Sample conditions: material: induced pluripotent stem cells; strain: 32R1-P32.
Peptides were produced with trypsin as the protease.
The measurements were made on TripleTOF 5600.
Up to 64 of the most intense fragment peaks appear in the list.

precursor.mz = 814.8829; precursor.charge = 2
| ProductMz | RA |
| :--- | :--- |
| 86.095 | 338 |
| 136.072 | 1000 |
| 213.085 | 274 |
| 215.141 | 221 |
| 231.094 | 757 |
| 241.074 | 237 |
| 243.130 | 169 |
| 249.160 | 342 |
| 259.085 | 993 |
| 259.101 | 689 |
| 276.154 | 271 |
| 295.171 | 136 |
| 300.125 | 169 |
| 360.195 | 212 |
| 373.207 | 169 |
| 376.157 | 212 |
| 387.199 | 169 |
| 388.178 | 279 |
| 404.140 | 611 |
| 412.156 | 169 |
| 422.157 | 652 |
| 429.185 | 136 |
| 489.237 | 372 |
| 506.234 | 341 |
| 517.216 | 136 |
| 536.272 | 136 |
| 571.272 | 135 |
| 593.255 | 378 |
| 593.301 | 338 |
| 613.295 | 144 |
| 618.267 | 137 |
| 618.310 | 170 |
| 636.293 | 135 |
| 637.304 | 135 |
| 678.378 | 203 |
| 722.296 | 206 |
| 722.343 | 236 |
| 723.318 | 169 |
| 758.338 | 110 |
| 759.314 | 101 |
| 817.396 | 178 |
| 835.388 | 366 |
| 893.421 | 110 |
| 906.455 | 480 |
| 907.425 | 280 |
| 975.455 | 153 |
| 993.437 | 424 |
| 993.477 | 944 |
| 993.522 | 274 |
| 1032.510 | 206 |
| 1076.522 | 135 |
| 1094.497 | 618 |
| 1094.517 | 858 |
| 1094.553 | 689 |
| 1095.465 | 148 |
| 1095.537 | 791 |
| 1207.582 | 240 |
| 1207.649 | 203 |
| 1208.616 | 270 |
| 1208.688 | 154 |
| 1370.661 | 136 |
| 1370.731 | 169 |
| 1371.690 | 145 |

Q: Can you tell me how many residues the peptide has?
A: It has 14 residues.

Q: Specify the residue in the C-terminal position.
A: The residue is lysine (K).

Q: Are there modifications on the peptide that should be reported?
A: None to report.

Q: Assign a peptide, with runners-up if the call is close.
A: EEYITSALESTEEK
Estimated probability: 99%

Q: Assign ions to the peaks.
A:
993.477  y9
1094.517  y10
231.094  a2
422.157  b3
404.140  b3-H2O
906.455  y8
835.388  y7
86.095  L/I immonium
907.425  b8
388.178  y3-NH3
276.154  y2
1207.582  y11
817.396  y7-H2O
373.207  ITSA internal
723.318  b6
975.455  y9-H2O
618.267  b5-H2O
1370.661  y12
636.293  b5
1076.522  y10-H2O

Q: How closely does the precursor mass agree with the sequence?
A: The error is +2.9 ppm relative to the theoretical m/z of 814.8805.

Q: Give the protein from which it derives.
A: Kinesin-like protein KIF11 (KIF11, P52732), residues 478 to 491.

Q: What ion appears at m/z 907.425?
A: Assignment for m/z 907.425: b8, i.e. the first 8 residues (EEYITSAL), charge 1+.

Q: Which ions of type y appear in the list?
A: y2, y7, y8, y9, y10, y11 and y12.